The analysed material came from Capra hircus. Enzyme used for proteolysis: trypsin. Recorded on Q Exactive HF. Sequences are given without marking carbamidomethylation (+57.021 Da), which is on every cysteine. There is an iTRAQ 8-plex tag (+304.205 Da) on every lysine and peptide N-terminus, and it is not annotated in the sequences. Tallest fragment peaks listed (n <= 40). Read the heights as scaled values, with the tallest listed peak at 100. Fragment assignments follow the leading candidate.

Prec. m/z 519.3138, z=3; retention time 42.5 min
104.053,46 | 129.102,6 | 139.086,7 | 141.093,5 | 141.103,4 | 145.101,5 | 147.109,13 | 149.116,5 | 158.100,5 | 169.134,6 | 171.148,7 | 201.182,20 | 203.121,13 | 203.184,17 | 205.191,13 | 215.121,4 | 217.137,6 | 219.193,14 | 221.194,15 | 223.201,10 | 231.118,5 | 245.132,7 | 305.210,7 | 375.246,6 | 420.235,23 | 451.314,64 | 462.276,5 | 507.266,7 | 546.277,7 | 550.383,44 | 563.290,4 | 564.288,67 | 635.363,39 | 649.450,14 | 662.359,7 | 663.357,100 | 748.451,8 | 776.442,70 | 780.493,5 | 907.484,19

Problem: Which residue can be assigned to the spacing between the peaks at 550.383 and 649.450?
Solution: The peaks are 99.067 apart, matching valine (V) with residue mass 99.068.

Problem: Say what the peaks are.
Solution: 451.314 (y1 +K), 550.383 (y2 +V), 649.450 (y3 +V), 780.493 (y4 +M), 420.235 (b1 +D), 507.266 (b2 +S), 564.288 (b3 +G), 663.357 (b4 +V), 776.442 (b5 +L), 907.484 (b6 +M), 546.277 (b3-H2O), 635.363 (a4), 217.137 (internal-LM-CO), 245.132 (internal-LM), 104.053 (immonium M), 305.210 (intact tag)

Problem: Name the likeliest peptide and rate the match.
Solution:
#1 DSGVLMVVK 99%